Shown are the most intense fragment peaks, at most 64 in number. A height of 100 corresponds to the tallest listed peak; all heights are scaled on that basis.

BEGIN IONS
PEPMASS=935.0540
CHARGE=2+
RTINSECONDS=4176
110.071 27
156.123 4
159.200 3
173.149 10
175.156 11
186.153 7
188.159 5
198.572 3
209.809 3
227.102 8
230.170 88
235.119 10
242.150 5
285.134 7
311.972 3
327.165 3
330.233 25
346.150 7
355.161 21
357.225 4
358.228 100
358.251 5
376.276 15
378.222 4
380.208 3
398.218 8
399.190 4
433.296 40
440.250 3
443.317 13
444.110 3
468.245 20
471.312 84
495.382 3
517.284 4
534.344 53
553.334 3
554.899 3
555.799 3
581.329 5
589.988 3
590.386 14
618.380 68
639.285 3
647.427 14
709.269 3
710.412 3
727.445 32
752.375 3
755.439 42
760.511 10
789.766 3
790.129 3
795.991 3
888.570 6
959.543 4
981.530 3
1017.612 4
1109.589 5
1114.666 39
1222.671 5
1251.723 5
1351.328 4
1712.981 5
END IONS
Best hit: [TMT6plex]-QLFHPEQLITGK[TMT6plex]
Assignment confidence: 0.99
Also possible: n/a
Formula: C81[13C]8H143N19[15N]2O22; Calculated monoisotopic mass: 1868.0926 Da; Mass error: +0.5 ppm; Neutral mass: 1868.093 Da; Order taken from the database: none
Fragment ions:
- 110.071: immonium H
- 227.102: int. PE
- 230.170: whole tag
- 235.119: int. HP
- 242.150: int. QL
- 285.134: int. FH
- 330.233: a1
- 355.161: int. PEQ
- 358.228: b1
- 376.276: y1
- 398.218: int. LFH
- 433.296: y2
- 443.317: a2
- 468.245: int. PEQL
- 471.312: b2
- 534.344: y3
- 581.329: int. PEQLI
- 590.386: a3
- 618.380: b3
- 647.427: y4
- 727.445: a4
- 755.439: b4
- 760.511: y5
- 888.570: y6
- 981.530: b6
- 1017.612: y7
- 1109.589: b7
- 1114.666: y8
- 1222.671: b8
- 1251.723: y9

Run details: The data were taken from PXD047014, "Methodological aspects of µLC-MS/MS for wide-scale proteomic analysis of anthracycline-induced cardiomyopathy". Sample origin: Oryctolagus cuniculus. Experimental condition: strain: New Zealand White; material: left ventricular myocardium; tmt channels: daunorubicin-treated and saline control, 3 animals each. enzyme=trypsin. Fragmentation was carried out by HCD, with Q Exactive as the instrument.